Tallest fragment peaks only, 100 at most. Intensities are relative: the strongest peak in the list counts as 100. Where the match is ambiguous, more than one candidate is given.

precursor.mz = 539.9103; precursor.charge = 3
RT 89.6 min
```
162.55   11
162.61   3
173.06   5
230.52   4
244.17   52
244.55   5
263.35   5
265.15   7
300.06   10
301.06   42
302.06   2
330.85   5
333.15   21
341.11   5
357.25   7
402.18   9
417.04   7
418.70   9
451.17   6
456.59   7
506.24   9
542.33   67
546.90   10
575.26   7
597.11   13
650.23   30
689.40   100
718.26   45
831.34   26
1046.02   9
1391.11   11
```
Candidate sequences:
1) GDMKGS[Phospho]C[Carbamidomethyl]LFGQLPK - 90%
Mods: phosphorylation on S6 and carbamidomethylation on C7
Mass error: -0.1 ppm
Explained intensity: 59%
Cleavages seen: 5 of 13
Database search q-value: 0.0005
Source protein: Glutathione S-transferase (GST Pi, Q1G1Y5)
Residues: 42-55
Precursor neutral mass: 1616.709 Da
Order not shown by the fragments: G1-D2, M3-L8, G10-Q11, P13-K14
Marked peaks:
- 244.17: y2
- 357.25: y3
- 542.33: y5
- 689.40: y6
- 173.06: b2
- 718.26: b7-H3PO4
- 831.34: b8-H3PO4
- 333.15: internal FGQ

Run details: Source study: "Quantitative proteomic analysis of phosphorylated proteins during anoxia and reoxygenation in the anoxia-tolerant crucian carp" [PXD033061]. The specimen is from Carassius carassius. Experimental condition: material: brain; extract: phosphopeptides (TiO2 enrichment). The proteins were cleaved with trypsin. Measurements were performed with Q Exactive as the instrument.